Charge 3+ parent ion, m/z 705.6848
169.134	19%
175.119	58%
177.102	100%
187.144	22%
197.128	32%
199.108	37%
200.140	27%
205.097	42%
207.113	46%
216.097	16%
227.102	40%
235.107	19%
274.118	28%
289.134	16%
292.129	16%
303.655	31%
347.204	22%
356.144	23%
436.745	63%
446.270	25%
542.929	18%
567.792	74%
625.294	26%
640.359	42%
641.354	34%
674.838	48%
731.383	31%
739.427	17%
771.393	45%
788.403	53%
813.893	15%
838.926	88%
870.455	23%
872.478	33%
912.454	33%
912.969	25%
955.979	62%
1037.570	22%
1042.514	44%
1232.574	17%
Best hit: GFSFTNLVDFDALYGHRR (99%)
Molecular formula: C97H139N27O27 | Theoretical neutral mass: 2114.0334 Da | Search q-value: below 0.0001 | Species: Streptococcus mutans | Precursor neutral mass: 2114.033 Da
Explained peaks: {"175.119": "y1", "872.478": "y7", "436.745": "y7++", "567.792": "y9++", "674.838": "y11++", "731.383": "y12++", "788.403": "y13++", "838.926": "y14++", "912.454": "y15++", "955.979": "y16++", "205.097": "b2", "292.129": "b3", "1232.574": "y10-NH3", "274.118": "b3-H2O", "177.102": "a2", "207.113": "internal-FS-CO", "216.097": "internal-TN", "235.107": "internal-FS"}

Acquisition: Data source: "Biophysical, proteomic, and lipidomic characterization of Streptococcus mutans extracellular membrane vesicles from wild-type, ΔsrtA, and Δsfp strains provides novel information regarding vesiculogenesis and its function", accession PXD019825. Sampled organism(s): Streptococcus mutans serotype C. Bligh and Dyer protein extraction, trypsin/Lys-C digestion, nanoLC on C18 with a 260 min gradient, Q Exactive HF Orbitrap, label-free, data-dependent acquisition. Sample conditions: material: cytoplasmic membrane; medium: Terleckyj defined medium; genotype: wild type. Enzymatic digestion was performed using trypsin. Note that the instrument was Q Exactive HF.